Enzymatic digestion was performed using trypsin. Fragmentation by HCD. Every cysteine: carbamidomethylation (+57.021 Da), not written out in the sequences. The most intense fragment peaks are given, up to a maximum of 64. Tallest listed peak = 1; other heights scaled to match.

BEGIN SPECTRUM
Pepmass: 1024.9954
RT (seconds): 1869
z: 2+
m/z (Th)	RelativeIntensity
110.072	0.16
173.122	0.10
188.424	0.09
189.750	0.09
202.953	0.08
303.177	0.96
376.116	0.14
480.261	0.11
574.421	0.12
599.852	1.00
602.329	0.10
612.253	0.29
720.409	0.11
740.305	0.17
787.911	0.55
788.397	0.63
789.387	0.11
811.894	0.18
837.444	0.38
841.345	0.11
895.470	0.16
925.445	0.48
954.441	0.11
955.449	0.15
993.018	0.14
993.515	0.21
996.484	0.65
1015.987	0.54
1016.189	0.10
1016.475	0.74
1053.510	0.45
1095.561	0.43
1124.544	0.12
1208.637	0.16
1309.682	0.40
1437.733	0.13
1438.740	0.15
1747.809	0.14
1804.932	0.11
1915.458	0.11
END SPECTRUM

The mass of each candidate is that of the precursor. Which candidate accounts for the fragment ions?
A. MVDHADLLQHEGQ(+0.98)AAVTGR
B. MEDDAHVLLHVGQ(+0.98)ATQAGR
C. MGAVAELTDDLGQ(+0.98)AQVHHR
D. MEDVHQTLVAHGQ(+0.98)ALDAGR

It is D, MEDVHQTLVAHGQ(+0.98)ALDAGR. Count the b and y ions that match: 0 for A, 4 for B, 0 for C and 18 for D.

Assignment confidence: secure, 99%
Assignments: y3 at 303.177; p-NH3++ at 1016.475; y10 at 996.484; y8 at 788.397; y15++ at 787.911; p-H2O++ at 1015.987; y9 at 925.445; b9 at 1053.510; y11 at 1095.561; y13 at 1309.682; y16++ at 837.444; b5 at 612.253; b6 at 740.305; immonium H at 110.072; y12 at 1208.637; y14 M+1 at 1438.740; b3 at 376.116; y14 at 1437.733; b10 at 1124.544; HQTL internal at 480.261; b8 at 954.441; b7 at 841.345; y6 at 602.329